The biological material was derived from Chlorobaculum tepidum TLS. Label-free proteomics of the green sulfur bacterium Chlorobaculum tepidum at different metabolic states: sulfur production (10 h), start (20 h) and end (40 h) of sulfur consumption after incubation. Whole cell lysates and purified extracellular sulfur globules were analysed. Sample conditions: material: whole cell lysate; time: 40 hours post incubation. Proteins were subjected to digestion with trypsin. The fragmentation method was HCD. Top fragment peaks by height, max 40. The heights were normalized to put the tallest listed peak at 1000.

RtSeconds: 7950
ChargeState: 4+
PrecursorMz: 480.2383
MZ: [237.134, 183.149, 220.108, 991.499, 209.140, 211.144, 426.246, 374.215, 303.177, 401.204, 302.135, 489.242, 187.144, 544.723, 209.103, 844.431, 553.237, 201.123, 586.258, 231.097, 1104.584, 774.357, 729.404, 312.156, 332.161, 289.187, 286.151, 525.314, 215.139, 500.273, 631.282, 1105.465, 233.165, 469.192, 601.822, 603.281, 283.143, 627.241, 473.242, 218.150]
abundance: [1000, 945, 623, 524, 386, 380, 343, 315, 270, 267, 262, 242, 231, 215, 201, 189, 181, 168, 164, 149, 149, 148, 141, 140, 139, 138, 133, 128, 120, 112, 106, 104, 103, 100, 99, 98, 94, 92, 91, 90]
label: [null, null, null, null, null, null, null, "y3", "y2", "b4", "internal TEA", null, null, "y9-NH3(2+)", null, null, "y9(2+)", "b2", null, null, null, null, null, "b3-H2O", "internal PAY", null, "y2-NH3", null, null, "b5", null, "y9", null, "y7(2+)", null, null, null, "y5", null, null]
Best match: VTEAVITVPAYFNDAQR + an aluminium ion in place of three protons (+23.958 Da) (site open) (good, 90%)
Species: Chlorobaculum tepidum
Measured neutral mass: 1916.924 Da